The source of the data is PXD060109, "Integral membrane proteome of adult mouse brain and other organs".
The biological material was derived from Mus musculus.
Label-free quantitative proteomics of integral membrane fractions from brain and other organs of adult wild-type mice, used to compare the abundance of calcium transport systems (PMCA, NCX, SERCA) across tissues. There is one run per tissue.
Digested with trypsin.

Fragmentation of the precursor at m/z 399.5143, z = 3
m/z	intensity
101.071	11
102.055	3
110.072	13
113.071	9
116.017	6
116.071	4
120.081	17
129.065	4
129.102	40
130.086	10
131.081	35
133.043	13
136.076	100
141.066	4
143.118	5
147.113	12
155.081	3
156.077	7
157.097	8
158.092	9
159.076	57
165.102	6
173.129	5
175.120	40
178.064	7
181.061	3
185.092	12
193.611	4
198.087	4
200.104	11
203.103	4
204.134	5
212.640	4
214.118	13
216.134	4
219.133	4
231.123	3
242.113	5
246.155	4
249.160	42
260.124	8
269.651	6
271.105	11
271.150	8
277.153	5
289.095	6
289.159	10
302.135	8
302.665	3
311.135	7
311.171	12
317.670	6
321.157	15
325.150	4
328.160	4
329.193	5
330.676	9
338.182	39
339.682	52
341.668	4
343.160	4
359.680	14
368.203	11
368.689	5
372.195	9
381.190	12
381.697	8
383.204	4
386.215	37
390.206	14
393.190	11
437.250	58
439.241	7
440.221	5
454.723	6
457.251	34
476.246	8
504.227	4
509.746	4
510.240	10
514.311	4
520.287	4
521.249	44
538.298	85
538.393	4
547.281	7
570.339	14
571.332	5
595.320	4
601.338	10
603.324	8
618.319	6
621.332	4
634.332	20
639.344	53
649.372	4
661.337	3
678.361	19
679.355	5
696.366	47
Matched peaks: 175.120 y1 +R; 289.159 y2 +N; 386.215 y3 +P; 193.611 y3++; 514.311 y4 +K; 601.338 y5 +S; 381.190 y6++ +C[Carbamidomethyl]; 454.723 y7++ +F; 289.095 b2 +C[Carbamidomethyl]Q; 158.092 y1-NH3; 271.150 y2-H2O; 368.203 y3-H2O; 509.746 y8-H2O++; 510.240 y8-NH3++; 133.043 a1; 101.071 Q immonium; 120.081 F immonium
Putative peptide: C[Carbamidomethyl]QFC[Carbamidomethyl]SKPNR
Conf.: 90%
Formula: C48H77N17O15S2
Matched intensity: 15%
Backbone bonds with an ion: 7 of 8
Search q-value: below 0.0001
From protein: Stabilin-2 (Stab2, Q8R4U0)
Precursor neutral mass: 1195.521 Da
Order taken from the database: C1-Q2
Apparently also in the isolation window: TGTTVYR [z=2] - 159.076 b2; 260.124 b3; 338.182 y2; 437.250 y3; 538.298 y4; 639.344 y5; 696.366 y6